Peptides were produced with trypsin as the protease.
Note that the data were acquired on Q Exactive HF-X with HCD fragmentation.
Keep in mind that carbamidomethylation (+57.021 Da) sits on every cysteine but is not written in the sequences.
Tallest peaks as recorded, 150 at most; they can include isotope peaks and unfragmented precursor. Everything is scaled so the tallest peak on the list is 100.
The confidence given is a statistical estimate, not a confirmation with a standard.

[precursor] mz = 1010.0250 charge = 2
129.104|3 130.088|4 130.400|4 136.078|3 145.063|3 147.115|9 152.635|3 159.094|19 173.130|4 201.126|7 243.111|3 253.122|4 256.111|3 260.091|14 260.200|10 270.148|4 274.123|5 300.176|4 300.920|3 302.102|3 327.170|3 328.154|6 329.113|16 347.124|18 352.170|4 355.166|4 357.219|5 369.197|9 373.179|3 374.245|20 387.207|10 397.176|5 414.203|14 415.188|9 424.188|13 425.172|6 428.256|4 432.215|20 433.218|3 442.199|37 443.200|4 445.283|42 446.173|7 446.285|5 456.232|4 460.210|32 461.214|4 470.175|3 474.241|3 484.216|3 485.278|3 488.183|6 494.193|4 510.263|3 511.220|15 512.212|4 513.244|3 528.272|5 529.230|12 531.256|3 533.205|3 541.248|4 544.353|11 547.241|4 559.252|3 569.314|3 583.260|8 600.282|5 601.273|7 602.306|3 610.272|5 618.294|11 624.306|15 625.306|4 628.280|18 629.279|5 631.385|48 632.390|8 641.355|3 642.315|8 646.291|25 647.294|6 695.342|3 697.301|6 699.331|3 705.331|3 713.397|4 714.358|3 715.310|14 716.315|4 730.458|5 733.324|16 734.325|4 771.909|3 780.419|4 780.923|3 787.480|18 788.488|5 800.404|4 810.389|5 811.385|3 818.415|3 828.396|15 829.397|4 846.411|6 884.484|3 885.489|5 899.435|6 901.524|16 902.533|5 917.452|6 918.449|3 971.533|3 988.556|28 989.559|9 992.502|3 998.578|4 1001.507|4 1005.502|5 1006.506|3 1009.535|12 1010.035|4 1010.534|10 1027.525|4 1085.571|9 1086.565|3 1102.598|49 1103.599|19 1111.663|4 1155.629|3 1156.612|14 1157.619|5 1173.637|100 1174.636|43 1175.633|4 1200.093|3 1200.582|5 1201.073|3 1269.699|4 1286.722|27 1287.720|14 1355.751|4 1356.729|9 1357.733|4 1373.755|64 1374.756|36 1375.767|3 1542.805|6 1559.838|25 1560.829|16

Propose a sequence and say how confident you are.
SGDSLWSIANSNGVSVANLK (confidence 0.99)

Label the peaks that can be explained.
1173.637  y12+
1373.755  y14+
1102.598  y11+
631.385  y6+
1174.636  y12+ iso1
445.283  y4+
442.199  b5-H2O+
1374.756  y14+ iso1
460.210  b5+
988.556  y10+
1286.722  y13+
646.291  b6+
1559.838  y15+
374.245  y3+
432.215  a5+
1103.599  y11+ iso1
159.094  imm(W)
347.124  b4+
787.480  y8+
628.280  b6-H2O+
901.524  y9+
1560.829  y15+ iso1
733.324  b7+
329.113  b4-H2O+
828.396  b8-H2O+
1156.612  y12-NH3+
715.310  b7-H2O+
1287.720  y13+ iso1
260.091  b3+
618.294  a6+
544.353  y5+
387.207  int(SLW)
260.200  y2+
1356.729  y14-NH3+
989.559  y10+ iso1
369.197  int(SLW-H2O)
147.115  y1+
1085.571  y11-NH3+
632.390  y6+ iso1
201.126  int(SL)
846.411  b8+
899.435  b9-H2O+
1542.805  y15-NH3+
917.452  b9+
647.294  b6+ iso1
446.285  y4+ iso1
274.123  int(WS)
357.219  y3-NH3+
730.458  y7+
629.279  b6-H2O+ iso1
1157.619  y12-NH3+ iso1
902.533  y9+ iso1
788.488  y8+ iso1
716.315  b7-H2O+ iso1
1269.699  y13-NH3+
1357.733  y14-NH3+ iso1
780.419  y15++
734.325  b7+ iso1
443.200  b5-H2O+ iso1
428.256  y4-NH3+
1175.633  y12+ iso2
300.176  int(LW)
829.397  b8-H2O+ iso1
461.214  b5+ iso1
1001.507  parent-NH3++
130.088  y1-NH3+
1355.751  y14-H2O+
173.130  int(SL-CO)
129.104  y1-H2O+
474.241  int(SLWS)
1155.629  y12-H2O+
373.179  int(GDSL)
705.331  a7+
433.218  a5+ iso1
1375.767  y14+ iso2
918.449  b9+ iso1
1086.565  y11-NH3+ iso1
771.909  y15-NH3++
145.063  b2+
971.533  y10-NH3+
818.415  a8+
780.923  y15++ iso1
256.111  int(WS-H2O)